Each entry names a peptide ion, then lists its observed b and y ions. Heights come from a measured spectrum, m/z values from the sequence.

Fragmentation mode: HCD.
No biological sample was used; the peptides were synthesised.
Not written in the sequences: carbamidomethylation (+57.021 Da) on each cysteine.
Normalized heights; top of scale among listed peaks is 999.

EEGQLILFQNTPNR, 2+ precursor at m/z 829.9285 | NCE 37
175.1190: 210 = y1
259.0925: 200 = b2
289.1619: 30 = y2
316.1139: 50 = b3
386.2146: 470 = y3
444.1725: 140 = b4
487.2623: 170 = y4
557.2566: 110 = b5
601.3052: 190 = y5
670.3406: 30 = b6
729.3638: 300 = y6
876.4323: 629 = y7
989.5163: 999 = y8
1102.6003: 549 = y9
1215.6844: 260 = y10
1343.7430: 10 = y11
1400.7645: 50 = y12

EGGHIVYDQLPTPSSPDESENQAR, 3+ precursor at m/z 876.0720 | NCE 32
175.1190: 70 = y1
244.0928: 60 = b3
246.1561: 60 = y2
374.2146: 30 = y3
381.1517: 230 = b4
436.2009: 40 = b8(2+)
488.2576: 140 = y4
494.2358: 390 = b5
500.2302: 100 = b9(2+)
523.2309: 330 = y9(2+)
556.7722: 30 = b10(2+)
566.7469: 190 = y10(2+)
593.3042: 410 = b6
605.2986: 10 = b11(2+)
617.3002: 70 = y5
658.7893: 919 = y12(2+)
704.3322: 270 = y6
709.3131: 80 = y13(2+)
756.3675: 200 = b7
757.8395: 130 = y14(2+)
814.3815: 30 = y15(2+)
833.3748: 320 = y7
871.3945: 250 = b8
948.4017: 180 = y8
999.4531: 749 = b9
1045.4545: 999 = y9
1112.5371: 659 = b10
1132.4866: 320 = y10
1219.5186: 240 = y11
1310.6376: 70 = b12
1316.5713: 769 = y12
1417.6190: 80 = y13
1514.6718: 320 = y14

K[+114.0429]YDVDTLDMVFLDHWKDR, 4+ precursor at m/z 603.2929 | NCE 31
136.0744: 10 = Y immonium
175.1190: 130 = y1
290.1459: 40 = y2
368.1690: 20 = b5(2+)
371.1932: 100 = y5(2+)
405.8805: 10 = y9(3+)
406.2085: 70 = b2
418.2408: 40 = y3
418.6929: 70 = b6(2+)
428.7067: 80 = y6(2+)
449.5606: 10 = y10(3+)
475.2349: 20 = b7(2+)
485.2487: 170 = y7(2+)
521.2354: 120 = b3
532.7484: 50 = b8(2+)
558.7829: 889 = y8(2+)
559.2802: 519 = y13(3+)
604.3202: 100 = y4
608.3171: 599 = y9(2+)
620.3038: 130 = b4
673.8373: 410 = y10(2+)
721.3370: 10 = b11(2+)
723.3421: 50 = y17(3+)
731.3508: 999 = y11(2+)
735.3308: 200 = b5
741.3791: 160 = y5
787.8928: 130 = y12(2+)
836.3785: 370 = b6
838.4167: 80 = y13(2+)
856.4060: 120 = y6
895.9302: 30 = y14(2+)
949.4625: 20 = b7
969.4901: 80 = y7
1064.4895: 100 = b8
1116.5585: 80 = y8
1195.5299: 30 = b9
1215.6270: 20 = y9